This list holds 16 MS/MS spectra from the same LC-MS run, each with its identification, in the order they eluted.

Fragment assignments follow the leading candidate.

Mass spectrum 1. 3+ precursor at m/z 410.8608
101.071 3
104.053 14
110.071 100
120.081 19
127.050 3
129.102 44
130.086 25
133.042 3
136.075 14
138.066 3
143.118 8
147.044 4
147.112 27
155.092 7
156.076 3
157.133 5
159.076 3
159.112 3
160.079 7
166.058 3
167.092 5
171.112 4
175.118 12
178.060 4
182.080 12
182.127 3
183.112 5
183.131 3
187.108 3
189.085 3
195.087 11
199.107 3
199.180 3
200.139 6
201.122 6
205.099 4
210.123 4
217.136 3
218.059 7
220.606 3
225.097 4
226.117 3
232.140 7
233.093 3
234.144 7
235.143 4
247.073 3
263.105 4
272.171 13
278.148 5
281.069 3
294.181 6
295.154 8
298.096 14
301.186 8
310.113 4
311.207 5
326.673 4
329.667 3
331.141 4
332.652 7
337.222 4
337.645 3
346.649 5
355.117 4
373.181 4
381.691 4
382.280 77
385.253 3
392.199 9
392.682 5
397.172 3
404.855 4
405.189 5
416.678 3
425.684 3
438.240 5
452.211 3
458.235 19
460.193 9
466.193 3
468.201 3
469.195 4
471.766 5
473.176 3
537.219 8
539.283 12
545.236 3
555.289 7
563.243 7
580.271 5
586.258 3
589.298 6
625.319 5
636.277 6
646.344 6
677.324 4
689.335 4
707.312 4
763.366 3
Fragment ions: 147.11 y1, 294.18 y2, 539.28 y5, 763.37 y7, 298.10 b2, 355.12 b3, 178.06 b3 2+, 468.20 b4, 346.65 b6 2+, 397.17 b7 2+, 425.68 b8 2+, 469.20 b9 2+, 129.10 y1-H2O, 130.09 y1-NH3, 329.67 y6-H2O 2+, 373.18 y7-H2O 2+, 458.24 y9-H2O 2+, 537.22 b5-H2O, 337.65 b6-H2O 2+, 416.68 b8-H2O 2+, 460.19 b9-H2O 2+, 404.86 precursor-H2O 3+, 331.14 int C(cam)GI, 110.07 Imm-H, 120.08 Imm-F, 133.04 Imm-C(cam), 405.19 precursor-H2O 3+ 13C
Match: HC(cam)GISHTGSFK (high, 99%)
Formula: C52H79N17O16S; Mass error: -0.5 ppm; Matched intensity: 43%; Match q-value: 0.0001

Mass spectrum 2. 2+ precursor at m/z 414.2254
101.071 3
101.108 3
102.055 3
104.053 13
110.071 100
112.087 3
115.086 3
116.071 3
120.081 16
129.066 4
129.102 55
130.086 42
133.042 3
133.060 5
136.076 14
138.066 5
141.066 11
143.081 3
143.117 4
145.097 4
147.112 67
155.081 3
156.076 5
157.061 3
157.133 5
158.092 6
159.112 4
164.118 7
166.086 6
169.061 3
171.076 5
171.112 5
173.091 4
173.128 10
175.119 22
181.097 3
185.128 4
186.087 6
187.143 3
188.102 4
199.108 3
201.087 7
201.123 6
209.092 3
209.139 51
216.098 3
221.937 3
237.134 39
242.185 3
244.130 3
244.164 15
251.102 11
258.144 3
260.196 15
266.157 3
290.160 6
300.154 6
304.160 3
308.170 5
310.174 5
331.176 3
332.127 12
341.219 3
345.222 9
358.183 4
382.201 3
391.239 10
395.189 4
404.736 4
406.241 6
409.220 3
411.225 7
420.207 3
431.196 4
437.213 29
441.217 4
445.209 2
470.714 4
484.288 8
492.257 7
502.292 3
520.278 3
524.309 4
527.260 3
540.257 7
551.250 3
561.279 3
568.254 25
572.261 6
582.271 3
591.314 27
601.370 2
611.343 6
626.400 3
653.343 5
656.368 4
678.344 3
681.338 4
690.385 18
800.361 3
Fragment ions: 147.11 y1, 260.20 y2, 391.24 y3, 520.28 y4, 591.31 y5, 690.39 y6, 237.13 b2, 308.17 b3, 437.21 b4, 568.25 b5, 681.34 b6, 129.10 y1-H2O, 130.09 y1-NH3, 242.19 y2-H2O, 290.16 b3-H2O, 209.14 a2, 409.22 a4, 540.26 a5, 653.34 a6, 143.12 int VA-CO, 171.11 int VA, 173.09 int AE-CO, 201.09 int AE, 300.15 int VAE, 332.13 int AEM, 431.20 int VAEM, 445.21 int AEML, 101.11 Imm-K, 102.06 Imm-E, 104.05 Imm-M, 110.07 Imm-H
Match: HVAEMLK (high, 99%)
Formula: C36H62N10O10S; Mass error: -1.0 ppm; Matched intensity: 62%; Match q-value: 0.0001

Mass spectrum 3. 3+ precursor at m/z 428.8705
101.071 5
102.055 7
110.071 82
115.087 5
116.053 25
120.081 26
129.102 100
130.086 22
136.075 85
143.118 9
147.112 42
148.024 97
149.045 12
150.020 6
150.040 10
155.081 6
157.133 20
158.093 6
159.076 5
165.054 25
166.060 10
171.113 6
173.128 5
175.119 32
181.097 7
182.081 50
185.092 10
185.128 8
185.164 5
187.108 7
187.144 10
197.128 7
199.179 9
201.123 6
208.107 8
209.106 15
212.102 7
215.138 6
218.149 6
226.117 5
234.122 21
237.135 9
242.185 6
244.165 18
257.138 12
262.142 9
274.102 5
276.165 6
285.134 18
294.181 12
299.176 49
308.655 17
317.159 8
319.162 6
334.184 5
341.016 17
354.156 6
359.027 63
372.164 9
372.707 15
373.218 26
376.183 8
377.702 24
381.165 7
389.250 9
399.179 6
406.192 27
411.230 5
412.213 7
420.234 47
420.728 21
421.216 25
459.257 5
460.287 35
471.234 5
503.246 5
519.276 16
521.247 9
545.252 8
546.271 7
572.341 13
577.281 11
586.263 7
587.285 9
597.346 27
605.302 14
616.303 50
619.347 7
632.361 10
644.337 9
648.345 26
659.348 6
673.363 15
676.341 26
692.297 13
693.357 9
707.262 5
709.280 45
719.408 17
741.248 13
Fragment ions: 175.12 y1, 276.17 y2, 373.22 y3, 209.11 b2, 372.16 b3, 471.23 b4, 586.26 b5, 399.18 b7 2+, 158.09 y1-NH3, 354.16 b3-H2O, 110.07 Imm-H, 136.08 Imm-Y
Match: HAYVDPNDPTR (high, 99%)
Formula: C55H81N17O19; Mass error: +0.2 ppm; Matched intensity: 16%; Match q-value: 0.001

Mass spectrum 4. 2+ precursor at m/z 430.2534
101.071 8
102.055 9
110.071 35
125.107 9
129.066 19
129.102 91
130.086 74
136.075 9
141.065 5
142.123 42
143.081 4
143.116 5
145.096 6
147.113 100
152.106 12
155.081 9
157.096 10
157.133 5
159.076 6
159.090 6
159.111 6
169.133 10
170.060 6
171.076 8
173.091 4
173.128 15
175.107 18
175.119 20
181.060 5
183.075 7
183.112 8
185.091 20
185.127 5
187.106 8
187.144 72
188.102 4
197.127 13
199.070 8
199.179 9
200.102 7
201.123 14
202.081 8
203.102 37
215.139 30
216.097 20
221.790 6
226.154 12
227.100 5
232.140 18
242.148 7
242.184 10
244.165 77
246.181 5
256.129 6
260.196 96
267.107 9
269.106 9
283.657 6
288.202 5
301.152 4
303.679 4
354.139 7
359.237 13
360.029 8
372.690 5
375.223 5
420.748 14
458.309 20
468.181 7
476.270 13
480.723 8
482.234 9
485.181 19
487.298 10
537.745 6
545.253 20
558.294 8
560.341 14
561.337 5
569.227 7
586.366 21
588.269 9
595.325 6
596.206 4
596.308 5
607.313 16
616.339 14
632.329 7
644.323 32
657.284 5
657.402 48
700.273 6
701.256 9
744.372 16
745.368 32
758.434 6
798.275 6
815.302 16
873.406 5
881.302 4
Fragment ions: 175.12 y1, 288.20 y2, 359.24 y3, 458.31 y4, 586.37 y5, 657.40 y6, 203.10 b2, 185.09 b2-H2O, 256.13 b3-H2O, 175.11 a2, 101.07 Imm-Q
Match: TTAQVALR (fairly high, 90%)
Formula: C36H66N12O12; Mass error: -0.1 ppm; Matched intensity: 14%; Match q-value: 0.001

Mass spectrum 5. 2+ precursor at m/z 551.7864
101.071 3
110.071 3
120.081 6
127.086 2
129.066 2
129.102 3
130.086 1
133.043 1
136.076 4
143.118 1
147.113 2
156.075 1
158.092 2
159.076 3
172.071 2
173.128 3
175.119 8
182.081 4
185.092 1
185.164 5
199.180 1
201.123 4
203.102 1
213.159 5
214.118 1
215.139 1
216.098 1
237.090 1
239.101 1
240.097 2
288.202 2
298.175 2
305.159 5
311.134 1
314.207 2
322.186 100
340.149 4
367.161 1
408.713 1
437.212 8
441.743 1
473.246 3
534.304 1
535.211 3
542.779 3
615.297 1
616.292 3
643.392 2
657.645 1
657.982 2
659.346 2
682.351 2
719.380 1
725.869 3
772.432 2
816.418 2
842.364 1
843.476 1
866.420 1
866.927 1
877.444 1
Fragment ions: 175.12 y1, 473.25 y4, 719.38 y6, 877.44 y8, 158.09 y1-NH3, 367.16 b4-NH3, 101.07 a1, 542.78 precursor-H2O 2+, 120.08 Imm-F
Match: QPSAFVPSNR (fairly high, 90%)
Formula: C48H75N15O15; Mass error: +1.4 ppm; Matched intensity: 12%; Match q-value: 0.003

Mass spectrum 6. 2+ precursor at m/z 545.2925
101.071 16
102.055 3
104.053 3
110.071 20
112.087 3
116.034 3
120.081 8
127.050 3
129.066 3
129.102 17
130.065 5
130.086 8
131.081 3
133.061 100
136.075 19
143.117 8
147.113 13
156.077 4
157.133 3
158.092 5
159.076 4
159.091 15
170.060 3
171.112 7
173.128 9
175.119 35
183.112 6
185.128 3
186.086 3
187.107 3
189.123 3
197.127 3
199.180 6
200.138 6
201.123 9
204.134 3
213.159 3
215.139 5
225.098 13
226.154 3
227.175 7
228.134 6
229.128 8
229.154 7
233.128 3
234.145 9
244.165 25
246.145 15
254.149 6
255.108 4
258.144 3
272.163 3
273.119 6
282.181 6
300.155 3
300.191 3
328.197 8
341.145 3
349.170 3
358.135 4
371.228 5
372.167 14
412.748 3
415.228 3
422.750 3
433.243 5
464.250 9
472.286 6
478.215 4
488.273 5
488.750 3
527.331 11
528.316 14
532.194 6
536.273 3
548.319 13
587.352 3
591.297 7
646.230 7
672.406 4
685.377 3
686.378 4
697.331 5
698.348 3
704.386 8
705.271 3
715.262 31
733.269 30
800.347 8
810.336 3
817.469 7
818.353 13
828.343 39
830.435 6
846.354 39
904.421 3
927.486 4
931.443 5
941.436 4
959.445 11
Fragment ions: 147.11 y1, 234.15 y2, 349.17 y3, 478.22 y4, 591.30 y5, 704.39 y6, 817.47 y7, 273.12 b3, 129.10 y1-H2O, 130.09 y1-NH3, 686.38 y6-H2O, 127.05 b2-H2O, 255.11 b3-H2O, 101.07 Imm-Q, 102.06 Imm-E
Match: GSQLLLEDSK (fairly high, 90%)
Formula: C46H80N12O18; Mass error: -0.8 ppm; Matched intensity: 13%; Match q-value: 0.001

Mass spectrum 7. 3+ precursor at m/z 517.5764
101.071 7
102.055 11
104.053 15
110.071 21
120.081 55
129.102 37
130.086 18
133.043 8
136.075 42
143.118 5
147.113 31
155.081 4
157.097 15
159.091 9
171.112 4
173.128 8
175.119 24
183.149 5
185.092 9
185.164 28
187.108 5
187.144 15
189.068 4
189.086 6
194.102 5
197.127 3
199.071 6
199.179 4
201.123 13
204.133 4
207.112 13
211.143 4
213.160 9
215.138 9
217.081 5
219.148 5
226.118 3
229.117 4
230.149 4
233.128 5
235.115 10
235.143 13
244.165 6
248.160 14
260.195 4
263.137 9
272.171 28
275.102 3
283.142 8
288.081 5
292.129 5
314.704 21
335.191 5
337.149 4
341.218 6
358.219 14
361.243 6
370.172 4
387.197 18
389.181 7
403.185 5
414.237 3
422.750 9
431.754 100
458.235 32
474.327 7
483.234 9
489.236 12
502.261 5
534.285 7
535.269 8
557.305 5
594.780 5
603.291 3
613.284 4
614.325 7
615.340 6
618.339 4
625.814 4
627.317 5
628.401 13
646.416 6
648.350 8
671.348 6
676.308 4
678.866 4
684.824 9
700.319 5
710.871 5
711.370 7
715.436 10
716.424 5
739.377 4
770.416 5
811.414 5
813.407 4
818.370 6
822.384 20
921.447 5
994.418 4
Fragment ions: 175.12 y1, 387.20 y3, 194.10 y3 2+, 458.24 y4, 557.31 y5, 614.33 y6, 235.12 b2, 534.29 b4, 994.42 b8, 370.17 y3-NH3, 403.19 b3-H2O, 676.31 b5-H2O, 102.06 Imm-E, 110.07 Imm-H, 133.04 Imm-C(cam), 159.09 Imm-W
Match: HPWIC(cam)ENGVAPDR (fairly high, 90%)
Formula: C67H99N21O20S; Mass error: -1.4 ppm; Matched intensity: 16%; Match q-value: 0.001

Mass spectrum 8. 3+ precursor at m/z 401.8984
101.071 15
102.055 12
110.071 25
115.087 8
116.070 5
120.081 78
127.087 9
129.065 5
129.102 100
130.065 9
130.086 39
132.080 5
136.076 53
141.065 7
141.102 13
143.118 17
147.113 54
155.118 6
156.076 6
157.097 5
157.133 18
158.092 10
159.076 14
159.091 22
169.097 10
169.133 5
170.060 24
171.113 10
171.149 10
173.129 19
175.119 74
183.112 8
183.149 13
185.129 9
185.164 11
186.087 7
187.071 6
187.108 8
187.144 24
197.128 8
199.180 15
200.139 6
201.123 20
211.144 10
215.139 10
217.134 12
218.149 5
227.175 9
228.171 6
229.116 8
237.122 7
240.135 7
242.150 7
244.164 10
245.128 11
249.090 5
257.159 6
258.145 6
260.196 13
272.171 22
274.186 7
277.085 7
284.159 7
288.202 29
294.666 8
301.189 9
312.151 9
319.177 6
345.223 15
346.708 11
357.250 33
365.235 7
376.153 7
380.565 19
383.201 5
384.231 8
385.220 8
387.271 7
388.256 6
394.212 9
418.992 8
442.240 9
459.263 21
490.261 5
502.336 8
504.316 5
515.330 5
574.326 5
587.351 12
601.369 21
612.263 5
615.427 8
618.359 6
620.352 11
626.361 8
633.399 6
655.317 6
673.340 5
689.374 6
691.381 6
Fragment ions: 147.11 y1, 260.20 y2, 357.25 y3, 504.32 y4, 601.37 y5, 301.19 y5 2+, 365.24 y6 2+, 277.09 b2, 376.15 b3, 129.10 y1-H2O, 130.09 y1-NH3, 249.09 a2, 380.57 precursor-CH4SO 3+, 102.06 Imm-E, 120.08 Imm-F
Match: M(ox)EVVKPFPLK (high, 99%)
Formula: C57H94N12O14S; Mass error: +0.0 ppm; Matched intensity: 30%; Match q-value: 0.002

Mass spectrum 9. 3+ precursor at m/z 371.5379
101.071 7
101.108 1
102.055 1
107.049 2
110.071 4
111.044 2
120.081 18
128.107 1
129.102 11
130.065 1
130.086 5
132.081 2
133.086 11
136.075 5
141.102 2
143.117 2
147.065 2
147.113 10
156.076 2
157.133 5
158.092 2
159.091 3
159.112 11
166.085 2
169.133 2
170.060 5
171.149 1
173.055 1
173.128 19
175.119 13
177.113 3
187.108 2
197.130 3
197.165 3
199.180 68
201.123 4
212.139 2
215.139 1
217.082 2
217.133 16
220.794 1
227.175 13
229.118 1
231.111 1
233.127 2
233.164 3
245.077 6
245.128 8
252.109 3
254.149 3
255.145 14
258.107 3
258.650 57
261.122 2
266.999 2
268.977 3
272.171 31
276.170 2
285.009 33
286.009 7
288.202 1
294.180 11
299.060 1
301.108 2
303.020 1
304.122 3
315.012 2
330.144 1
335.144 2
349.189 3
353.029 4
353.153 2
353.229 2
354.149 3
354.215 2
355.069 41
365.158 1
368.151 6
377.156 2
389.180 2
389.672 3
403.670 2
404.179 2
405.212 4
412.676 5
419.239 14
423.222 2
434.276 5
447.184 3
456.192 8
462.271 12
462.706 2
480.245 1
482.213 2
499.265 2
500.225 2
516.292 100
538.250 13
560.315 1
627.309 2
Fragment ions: 147.11 y1, 294.18 y2, 423.22 y3, 538.25 y4, 349.19 b3, 462.27 b4, 129.10 y1-H2O, 130.09 y1-NH3, 276.17 y2-H2O, 405.21 y3-H2O, 101.11 a1, 434.28 a4, 102.06 Imm-E, 120.08 Imm-F, 136.08 Imm-Y
Match: KYGLIDEFK (fairly high, 90%)
Formula: C53H81N11O15; Mass error: +0.5 ppm; Matched intensity: 14%; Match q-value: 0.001

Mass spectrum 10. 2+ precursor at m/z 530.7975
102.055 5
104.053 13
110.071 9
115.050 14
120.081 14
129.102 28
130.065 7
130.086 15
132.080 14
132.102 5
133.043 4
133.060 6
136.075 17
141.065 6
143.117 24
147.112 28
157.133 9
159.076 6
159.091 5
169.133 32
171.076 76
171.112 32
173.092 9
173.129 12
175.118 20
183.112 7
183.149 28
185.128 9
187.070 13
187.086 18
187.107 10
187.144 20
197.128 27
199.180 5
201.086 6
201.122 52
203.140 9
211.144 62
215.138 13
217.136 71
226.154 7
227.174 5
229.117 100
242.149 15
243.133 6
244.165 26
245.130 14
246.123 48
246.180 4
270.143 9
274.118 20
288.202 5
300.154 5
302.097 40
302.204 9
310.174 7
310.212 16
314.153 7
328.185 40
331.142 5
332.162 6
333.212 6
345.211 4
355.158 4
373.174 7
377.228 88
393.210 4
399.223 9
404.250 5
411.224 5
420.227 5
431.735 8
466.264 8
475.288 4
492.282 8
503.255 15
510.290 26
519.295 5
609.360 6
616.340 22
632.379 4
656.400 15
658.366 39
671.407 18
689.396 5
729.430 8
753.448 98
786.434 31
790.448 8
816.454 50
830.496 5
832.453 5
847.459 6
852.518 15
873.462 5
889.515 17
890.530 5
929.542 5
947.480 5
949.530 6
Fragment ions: 175.12 y1, 503.26 y4, 616.34 y5, 729.43 y6, 816.45 y7, 929.54 y8, 245.13 b2, 332.16 b3, 314.15 b3-H2O, 217.14 a2, 102.06 Imm-E, 104.05 Imm-M
Match: MISILAQER (fairly high, 90%)
Formula: C45H81N13O14S; Mass error: +5.4 ppm; Matched intensity: 13%; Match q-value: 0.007

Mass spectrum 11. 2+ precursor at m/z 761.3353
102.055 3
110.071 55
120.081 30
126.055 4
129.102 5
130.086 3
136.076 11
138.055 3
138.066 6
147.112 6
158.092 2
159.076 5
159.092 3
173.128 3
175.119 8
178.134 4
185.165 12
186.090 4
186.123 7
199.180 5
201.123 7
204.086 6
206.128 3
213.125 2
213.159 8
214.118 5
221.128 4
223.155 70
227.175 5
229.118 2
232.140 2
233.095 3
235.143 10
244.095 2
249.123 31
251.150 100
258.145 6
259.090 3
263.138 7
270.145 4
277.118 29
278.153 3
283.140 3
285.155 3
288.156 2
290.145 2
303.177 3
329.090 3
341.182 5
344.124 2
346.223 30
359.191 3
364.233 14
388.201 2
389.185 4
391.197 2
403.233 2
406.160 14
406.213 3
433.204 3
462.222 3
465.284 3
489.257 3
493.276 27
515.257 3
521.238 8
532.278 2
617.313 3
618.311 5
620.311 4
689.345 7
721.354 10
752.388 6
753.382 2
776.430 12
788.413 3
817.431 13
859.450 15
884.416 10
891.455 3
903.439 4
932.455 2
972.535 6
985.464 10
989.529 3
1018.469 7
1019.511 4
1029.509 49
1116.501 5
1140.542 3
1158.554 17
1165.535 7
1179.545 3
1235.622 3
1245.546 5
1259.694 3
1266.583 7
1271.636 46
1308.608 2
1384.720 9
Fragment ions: 147.11 y1, 278.15 y2, 406.21 y3, 521.24 y4, 620.31 y5, 721.35 y6, 884.42 y7, 985.46 y8, 1116.50 y9, 1245.55 y10, 277.12 b2, 406.16 b3, 129.10 y1-H2O, 130.09 y1-NH3, 388.20 y3-H2O, 389.19 y3-NH3, 249.12 a2, 102.06 Imm-E, 120.08 Imm-F, 136.08 Imm-Y
Match: FEEMTYTVDQMK (high, 99%)
Formula: C66H100N14O23S2; Mass error: +2.2 ppm; Matched intensity: 21%; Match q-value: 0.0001
Likely co-fragmented peptide: HLLEPDTVQWAGR [z=2] - 175.12 y1, 232.14 y2, 251.15 b2, 303.18 y3, 364.23 b3, 489.26 y4, 493.28 b4, 617.31 y5, 817.43 y7, 932.46 y8, 1029.51 y9, 1158.55 y10, 1271.64 y11, 1384.72 y12

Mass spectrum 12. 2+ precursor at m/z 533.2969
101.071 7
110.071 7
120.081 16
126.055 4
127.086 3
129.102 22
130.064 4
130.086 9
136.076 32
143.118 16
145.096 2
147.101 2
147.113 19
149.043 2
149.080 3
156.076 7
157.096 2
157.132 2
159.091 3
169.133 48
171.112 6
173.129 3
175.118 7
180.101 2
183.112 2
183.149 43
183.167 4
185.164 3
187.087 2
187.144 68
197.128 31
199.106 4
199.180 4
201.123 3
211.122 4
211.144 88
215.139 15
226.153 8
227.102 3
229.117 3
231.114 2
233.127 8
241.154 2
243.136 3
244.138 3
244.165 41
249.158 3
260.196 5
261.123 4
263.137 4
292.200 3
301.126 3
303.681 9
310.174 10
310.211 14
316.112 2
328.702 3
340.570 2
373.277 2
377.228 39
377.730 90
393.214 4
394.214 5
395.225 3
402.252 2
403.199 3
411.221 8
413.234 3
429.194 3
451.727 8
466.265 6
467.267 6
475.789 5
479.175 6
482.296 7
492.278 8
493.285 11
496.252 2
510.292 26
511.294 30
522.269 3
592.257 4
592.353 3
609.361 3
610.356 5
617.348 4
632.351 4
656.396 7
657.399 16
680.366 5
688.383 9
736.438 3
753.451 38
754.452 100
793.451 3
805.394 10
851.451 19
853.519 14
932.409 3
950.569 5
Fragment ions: 147.11 y1, 260.20 y2, 373.28 y3, 617.35 y5, 688.38 y6, 851.45 y7, 215.14 b2, 129.10 y1-H2O, 130.09 y1-NH3, 197.13 b2-H2O, 187.14 a2, 136.08 Imm-Y
Match: TLYADEILK (high, 99%)
Formula: C49H80N10O16; Mass error: +3.6 ppm; Matched intensity: 20%; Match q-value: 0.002; Taxon: Arabidopsis thaliana

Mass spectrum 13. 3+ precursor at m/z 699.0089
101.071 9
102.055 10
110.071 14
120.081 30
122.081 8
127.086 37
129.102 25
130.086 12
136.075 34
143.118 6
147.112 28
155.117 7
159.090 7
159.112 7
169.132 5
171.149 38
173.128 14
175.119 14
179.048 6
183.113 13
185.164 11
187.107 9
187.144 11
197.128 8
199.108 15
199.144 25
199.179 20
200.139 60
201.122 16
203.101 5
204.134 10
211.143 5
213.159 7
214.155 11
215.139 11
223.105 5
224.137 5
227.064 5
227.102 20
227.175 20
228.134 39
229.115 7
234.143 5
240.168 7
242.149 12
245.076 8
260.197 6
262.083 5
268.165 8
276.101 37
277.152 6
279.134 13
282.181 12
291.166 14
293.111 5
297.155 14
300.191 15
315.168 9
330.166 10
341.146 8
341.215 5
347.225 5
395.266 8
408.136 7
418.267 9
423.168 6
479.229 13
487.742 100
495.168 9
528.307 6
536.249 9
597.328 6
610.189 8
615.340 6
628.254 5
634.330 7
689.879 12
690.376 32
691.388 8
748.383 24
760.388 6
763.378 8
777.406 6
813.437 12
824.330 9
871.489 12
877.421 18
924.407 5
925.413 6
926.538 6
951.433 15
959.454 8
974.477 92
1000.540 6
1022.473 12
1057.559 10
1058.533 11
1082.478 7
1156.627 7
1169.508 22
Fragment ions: 147.11 y1, 260.20 y2, 347.23 y3, 418.27 y4, 634.33 y6, 748.38 y7, 877.42 y8, 974.48 y9, 487.74 y9 2+, 199.14 b2, 300.19 b3, 528.31 b5, 615.34 b6, 1022.47 b9, 129.10 y1-H2O, 130.09 y1-NH3, 201.12 y4-NH3 2+, 479.23 y9-NH3 2+, 282.18 b3-H2O, 395.27 b4-H2O, 597.33 b6-H2O, 760.39 b7-H2O, 171.15 a2, 330.17 int TID, 341.15 int PEN, 408.14 int YED, 495.17 int DSYE, 628.25 int PENSEA, 102.06 Imm-E, 136.08 Imm-Y
Match: VVTIDSYEDVPENSEASLK (high, 99%)
Formula: C90H143N21O36; Mass error: +2.1 ppm; Matched intensity: 41%; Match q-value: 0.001
Likely co-fragmented peptide: NLSMGMNLGNMSK [z=2] - 228.13 b2, 234.14 y2, 315.17 b3, 536.25 y5, 763.38 y7, 951.43 y9, 1082.48 y10, 1169.51 y11

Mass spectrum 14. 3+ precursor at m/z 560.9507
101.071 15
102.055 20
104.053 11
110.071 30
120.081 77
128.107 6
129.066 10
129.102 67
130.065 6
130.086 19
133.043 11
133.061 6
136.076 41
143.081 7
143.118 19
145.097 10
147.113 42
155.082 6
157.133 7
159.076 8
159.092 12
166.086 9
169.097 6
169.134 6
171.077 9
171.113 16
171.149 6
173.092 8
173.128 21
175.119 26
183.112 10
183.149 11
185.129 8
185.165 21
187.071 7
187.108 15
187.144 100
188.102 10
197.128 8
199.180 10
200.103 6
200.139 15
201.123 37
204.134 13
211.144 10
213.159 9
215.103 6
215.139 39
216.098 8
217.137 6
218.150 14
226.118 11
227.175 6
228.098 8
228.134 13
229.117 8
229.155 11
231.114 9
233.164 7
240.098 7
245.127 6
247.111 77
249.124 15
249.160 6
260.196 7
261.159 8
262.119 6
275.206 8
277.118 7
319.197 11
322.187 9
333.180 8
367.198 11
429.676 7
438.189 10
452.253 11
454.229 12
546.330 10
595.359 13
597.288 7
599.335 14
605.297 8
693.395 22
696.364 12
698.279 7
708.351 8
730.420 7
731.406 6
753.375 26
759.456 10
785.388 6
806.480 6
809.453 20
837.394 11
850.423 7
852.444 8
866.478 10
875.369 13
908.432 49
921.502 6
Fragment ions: 147.11 y1, 218.15 y2, 319.20 y3, 546.33 y5, 693.40 y6, 806.48 y7, 921.50 y8, 185.13 b2, 322.19 b3, 875.37 b7, 438.19 b7 2+, 129.10 y1-H2O, 130.09 y1-NH3, 200.14 y2-H2O, 201.12 y2-NH3, 452.25 y8-H2O 2+, 429.68 b7-NH3 2+, 157.13 a2, 101.07 Imm-Q, 104.05 Imm-M, 110.07 Imm-H, 120.08 Imm-F, 136.08 Imm-Y
Match: LAHYM(ox)QDIFNITAK (high, 99%)
Formula: C76H117N19O22S; Mass error: -2.3 ppm; Matched intensity: 33%; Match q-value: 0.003; Taxon: Arabidopsis thaliana

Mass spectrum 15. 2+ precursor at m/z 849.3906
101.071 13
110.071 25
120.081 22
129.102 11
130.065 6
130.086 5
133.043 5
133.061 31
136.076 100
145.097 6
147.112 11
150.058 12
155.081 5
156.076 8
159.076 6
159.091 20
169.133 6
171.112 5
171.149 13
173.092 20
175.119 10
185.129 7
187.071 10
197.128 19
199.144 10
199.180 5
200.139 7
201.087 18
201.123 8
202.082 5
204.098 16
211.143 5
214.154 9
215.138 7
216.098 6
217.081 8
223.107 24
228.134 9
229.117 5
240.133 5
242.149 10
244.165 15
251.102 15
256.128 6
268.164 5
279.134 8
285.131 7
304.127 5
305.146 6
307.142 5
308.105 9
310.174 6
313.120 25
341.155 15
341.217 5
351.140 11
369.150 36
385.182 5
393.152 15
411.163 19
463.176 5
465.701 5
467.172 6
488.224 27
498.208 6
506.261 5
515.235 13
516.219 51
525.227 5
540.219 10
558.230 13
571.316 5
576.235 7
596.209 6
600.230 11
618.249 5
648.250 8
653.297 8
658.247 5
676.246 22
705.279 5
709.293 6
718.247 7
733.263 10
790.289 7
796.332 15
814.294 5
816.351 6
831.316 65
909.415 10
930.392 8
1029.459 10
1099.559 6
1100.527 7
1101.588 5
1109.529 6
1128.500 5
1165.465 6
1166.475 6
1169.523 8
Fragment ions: 147.11 y1, 307.14 y2, 467.17 y3, 596.21 y4, 709.29 y5, 796.33 y6, 909.42 y7, 1109.53 y9, 201.09 b2, 129.10 y1-H2O, 130.09 y1-NH3, 658.25 b6-H2O, 173.09 a2, 133.04 Imm-C(cam)
Match: AELDC(cam)SLLSLEC(cam)C(cam)K (fairly high, 90%)
Formula: C68H116N18O26S3; Mass error: +11.5 ppm; Matched intensity: 11%; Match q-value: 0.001

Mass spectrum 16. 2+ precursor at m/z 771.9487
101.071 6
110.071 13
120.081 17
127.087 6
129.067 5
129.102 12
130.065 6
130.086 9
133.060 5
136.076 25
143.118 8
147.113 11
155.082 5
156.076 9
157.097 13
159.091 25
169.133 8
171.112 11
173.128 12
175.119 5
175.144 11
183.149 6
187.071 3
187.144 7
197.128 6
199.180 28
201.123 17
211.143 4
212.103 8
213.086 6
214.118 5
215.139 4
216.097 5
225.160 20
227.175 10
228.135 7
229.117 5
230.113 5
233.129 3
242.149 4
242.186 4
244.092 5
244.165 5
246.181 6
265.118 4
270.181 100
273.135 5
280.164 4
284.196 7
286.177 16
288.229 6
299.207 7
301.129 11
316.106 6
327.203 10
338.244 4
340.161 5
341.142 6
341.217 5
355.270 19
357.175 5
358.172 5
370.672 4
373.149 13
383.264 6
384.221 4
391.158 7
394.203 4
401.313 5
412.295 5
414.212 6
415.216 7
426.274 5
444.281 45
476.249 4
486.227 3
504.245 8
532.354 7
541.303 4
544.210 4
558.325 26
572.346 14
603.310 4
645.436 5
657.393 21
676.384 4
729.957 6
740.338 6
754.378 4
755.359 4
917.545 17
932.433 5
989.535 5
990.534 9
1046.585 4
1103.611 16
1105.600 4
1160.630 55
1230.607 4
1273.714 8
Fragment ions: 147.11 y1, 246.18 y2, 444.28 y4, 558.33 y5, 657.39 y6, 917.55 y8, 1046.59 y9, 1103.61 y10, 1160.63 y11, 1273.71 y12, 157.10 b2, 270.18 b3, 383.26 b4, 130.09 y1-NH3, 426.27 y4-H2O, 541.30 y5-NH3, 129.10 a2, 242.19 a3, 355.27 a4, 228.14 int IGG, 244.09 int GGE, 284.20 int GLI, 327.20 int IVN, 341.22 int GLIG, 357.18 int IGGE, 391.16 int GGEF, 120.08 Imm-F
Match: VGLIGGEFIVNPTVK (high, 99%)
Formula: C72H119N17O20; Mass error: +0.7 ppm; Matched intensity: 45%; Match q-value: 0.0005

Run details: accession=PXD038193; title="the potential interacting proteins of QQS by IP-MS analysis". Source organism: Arabidopsis thaliana. Protease: trypsin. Instrument and fragmentation method: LTQ, HCD.